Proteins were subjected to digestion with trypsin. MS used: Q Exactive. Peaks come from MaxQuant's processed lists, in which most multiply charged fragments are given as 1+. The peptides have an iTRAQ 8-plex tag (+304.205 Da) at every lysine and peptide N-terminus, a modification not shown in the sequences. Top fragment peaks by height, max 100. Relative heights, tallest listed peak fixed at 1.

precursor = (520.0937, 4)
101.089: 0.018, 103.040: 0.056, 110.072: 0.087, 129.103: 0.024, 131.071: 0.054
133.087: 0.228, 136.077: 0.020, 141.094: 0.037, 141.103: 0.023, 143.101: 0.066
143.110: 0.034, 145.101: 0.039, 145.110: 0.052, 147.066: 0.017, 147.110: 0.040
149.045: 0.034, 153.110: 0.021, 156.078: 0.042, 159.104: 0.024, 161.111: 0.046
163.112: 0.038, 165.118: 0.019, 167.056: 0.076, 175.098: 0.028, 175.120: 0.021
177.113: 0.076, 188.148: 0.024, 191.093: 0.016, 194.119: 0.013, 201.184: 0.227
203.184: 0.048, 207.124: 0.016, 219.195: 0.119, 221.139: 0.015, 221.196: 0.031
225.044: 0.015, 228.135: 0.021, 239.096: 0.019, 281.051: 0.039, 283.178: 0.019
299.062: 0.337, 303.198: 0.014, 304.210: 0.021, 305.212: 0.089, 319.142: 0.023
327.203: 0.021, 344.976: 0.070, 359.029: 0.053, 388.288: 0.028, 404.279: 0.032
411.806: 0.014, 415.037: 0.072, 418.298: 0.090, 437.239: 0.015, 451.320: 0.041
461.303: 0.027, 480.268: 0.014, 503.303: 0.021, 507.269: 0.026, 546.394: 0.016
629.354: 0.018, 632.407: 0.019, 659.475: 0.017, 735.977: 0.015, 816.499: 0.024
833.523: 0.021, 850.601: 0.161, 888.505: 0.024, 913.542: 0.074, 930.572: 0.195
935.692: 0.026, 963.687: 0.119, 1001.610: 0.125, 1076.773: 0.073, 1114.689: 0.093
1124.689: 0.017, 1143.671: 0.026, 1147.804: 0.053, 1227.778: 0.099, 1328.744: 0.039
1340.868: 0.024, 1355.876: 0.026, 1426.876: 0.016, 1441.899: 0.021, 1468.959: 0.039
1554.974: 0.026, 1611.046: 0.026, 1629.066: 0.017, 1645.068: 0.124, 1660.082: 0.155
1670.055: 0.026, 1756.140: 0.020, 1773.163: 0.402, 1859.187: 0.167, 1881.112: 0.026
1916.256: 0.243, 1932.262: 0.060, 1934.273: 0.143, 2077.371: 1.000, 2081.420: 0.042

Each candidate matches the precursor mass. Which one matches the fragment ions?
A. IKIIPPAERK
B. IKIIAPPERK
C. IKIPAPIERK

B. The counts of b and y ions that match are 11 for A, 13 for B and 9 for C.

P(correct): 0.99
Ions assigned: y1 at 451.320, y4 at 833.523, y5 at 930.572, y6 at 1001.610, y7 at 1114.689, y8 at 1227.778, y9 at 1660.082, b1 at 418.298, b2 at 850.601, b3 at 963.687, b4 at 1076.773, b5 at 1147.804, b8++ at 735.977, y4-NH3 at 816.499, y5-NH3 at 913.542, a3 at 935.692, precursor at 2077.371, KII internal at 659.475, whole tag at 305.212